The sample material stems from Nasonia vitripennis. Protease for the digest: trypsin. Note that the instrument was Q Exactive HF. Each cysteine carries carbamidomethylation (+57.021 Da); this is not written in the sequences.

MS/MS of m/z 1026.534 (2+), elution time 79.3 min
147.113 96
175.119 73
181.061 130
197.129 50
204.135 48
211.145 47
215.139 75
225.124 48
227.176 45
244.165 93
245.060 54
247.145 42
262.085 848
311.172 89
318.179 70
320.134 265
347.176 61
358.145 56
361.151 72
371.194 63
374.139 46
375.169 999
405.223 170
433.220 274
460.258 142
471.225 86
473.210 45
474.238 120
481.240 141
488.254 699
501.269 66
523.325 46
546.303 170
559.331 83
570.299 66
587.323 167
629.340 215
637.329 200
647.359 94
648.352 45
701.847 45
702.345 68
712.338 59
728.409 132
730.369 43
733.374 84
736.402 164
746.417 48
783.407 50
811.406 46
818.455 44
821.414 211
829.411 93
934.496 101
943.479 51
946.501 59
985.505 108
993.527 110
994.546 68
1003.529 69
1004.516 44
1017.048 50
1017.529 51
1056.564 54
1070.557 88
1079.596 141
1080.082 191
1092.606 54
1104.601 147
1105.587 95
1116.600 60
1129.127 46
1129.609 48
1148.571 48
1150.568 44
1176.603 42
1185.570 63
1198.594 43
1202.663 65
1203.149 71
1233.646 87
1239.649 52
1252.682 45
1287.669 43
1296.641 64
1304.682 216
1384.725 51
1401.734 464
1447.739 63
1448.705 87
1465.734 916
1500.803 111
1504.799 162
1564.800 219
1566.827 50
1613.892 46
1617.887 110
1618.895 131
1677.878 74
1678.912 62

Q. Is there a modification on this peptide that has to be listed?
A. Reportable modification: yes; oxidation on M2 and oxidation on M8.

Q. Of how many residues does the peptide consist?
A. The peptide is 19 residues long.

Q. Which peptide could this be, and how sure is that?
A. NM[Oxidation]IIVPEM[Oxidation]VGSIVGVYNGK (good)

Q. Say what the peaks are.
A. 375.169: b3, 1465.734: y14, 262.085: b2, 488.254: b4, 1401.734: y14-CH4SO, 1564.800: y15, 1304.682: y13-CH4SO, 637.329: y6, 587.323: b5, 736.402: y7, 460.258: a4, 481.240: y4, 1500.803: y15-CH4SO, 993.527: y10, 147.113: y1, 311.172: b3-CH4SO, 1448.705: y14-NH3, 471.225: b4-NH3, 733.374: y14^2, 559.331: a5, 1677.878: y16, 318.179: y3, 570.299: b5-NH3, 1185.570: b11-H2O, 1447.739: y14-H2O, 347.176: a3, 358.145: b3-NH3, 1092.606: y11, 245.060: b2-NH3, 1239.649: y12, 1017.529: precursor-H2O^2, 197.129: internal VP, 204.135: y2, 1613.892: y16-CH4SO, 374.139: internal PEM[Oxidation], 523.325: b5-CH4SO, 473.210: internal VPEM[Oxidation], 227.176: internal II